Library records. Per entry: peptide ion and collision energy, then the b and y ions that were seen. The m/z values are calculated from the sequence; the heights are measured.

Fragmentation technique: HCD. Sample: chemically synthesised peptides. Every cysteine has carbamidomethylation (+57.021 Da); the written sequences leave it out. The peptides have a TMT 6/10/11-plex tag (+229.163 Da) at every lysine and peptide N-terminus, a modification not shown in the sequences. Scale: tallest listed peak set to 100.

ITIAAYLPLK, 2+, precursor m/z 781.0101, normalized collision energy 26
343.254 : 45 = b1+
376.276 : 36 = y1+
444.302 : 17 = b2+
557.386 : 24 = b3+
586.413 : 100 = y3+
628.423 : 32 = b4+
699.497 : 39 = y4+
862.524 : 60 = b6+
933.597 : 22 = y6+
975.608 : 67 = b7+
1004.634 : 27 = y7+
1117.718 : 13 = y8+
1218.766 : 26 = y9+

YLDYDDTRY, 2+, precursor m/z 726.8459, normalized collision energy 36
182.081 : 2 = y1+
338.182 : 4 = y2+
393.234 : 25 = b1+
439.230 : 100 = y3+
506.318 : 13 = b2+
554.257 : 14 = y4+
621.345 : 53 = b3+
636.309 : 4 = b8++
669.284 : 10 = y5+
784.408 : 7 = b4+
832.347 : 26 = y6+
899.435 : 31 = b5+
947.374 : 6 = y7+
1014.462 : 70 = b6+
1060.458 : 10 = y8+
1115.509 : 5 = b7+

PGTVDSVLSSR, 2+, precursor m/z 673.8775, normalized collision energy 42
175.119 : 65 = y1+
262.151 : 13 = y2+
349.183 : 13 = y3+
384.244 : 14 = b2+
462.267 : 11 = y4+
485.292 : 27 = b3+
561.336 : 8 = y5+
584.361 : 14 = b4+
648.367 : 100 = y6+
699.387 : 59 = b5+
763.394 : 8 = y7+
786.419 : 51 = b6+
862.463 : 5 = y8+
885.488 : 23 = b7+
963.511 : 5 = y9+
998.572 : 6 = b8+
1020.532 : 8 = y10+

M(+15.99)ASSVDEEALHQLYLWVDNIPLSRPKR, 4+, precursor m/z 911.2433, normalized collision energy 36
175.119 : 15 = y1+
377.206 : 6 = b1+
535.275 : 6 = b3+
541.853 : 12 = y7++
622.307 : 6 = b4+
629.430 : 9 = y3+
655.417 : 82 = y9++
708.337 : 21 = b11++
712.930 : 9 = y10++
721.375 : 18 = b5+
762.465 : 18 = y11++
772.367 : 55 = b12++
788.788 : 33 = y17+++
826.483 : 9 = y18+++
828.909 : 18 = b13++
836.402 : 21 = b6+
850.162 : 6 = y19+++
855.504 : 42 = y12++
893.176 : 9 = y20+++
910.440 : 12 = b14++
936.190 : 6 = y21+++
965.445 : 12 = b7+
966.982 : 9 = b15++
974.533 : 3 = y22+++
993.578 : 97 = y14++
1036.566 : 6 = y24+++
1050.120 : 100 = y15++
1082.700 : 9 = y7+
1089.256 : 6 = y26+++
1094.487 : 15 = b8+
1114.149 : 88 = y16++
1156.618 : 6 = b26+++
1165.524 : 36 = b9+
1182.679 : 55 = y17++
1239.221 : 12 = y18++
1274.739 : 6 = y19++
1278.609 : 36 = b10+
1280.633 : 9 = b20++
1309.827 : 6 = y9+

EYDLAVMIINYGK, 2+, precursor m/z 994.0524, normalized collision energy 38
359.213 : 41 = b1+
376.276 : 26 = y1+
433.297 : 36 = y2+
522.276 : 13 = b2+
596.361 : 26 = y3+
637.303 : 100 = b3+
710.403 : 40 = y4+
750.387 : 39 = b4+
821.424 : 72 = b5+
823.488 : 32 = y5+
920.493 : 59 = b6+
936.572 : 15 = y6+
1051.533 : 41 = b7+
1067.612 : 21 = y7+
1164.617 : 19 = b8+
1166.681 : 10 = y8+
1237.718 : 7 = y9+
1277.701 : 6 = b9+
1350.802 : 6 = y10+
1391.744 : 3 = b10+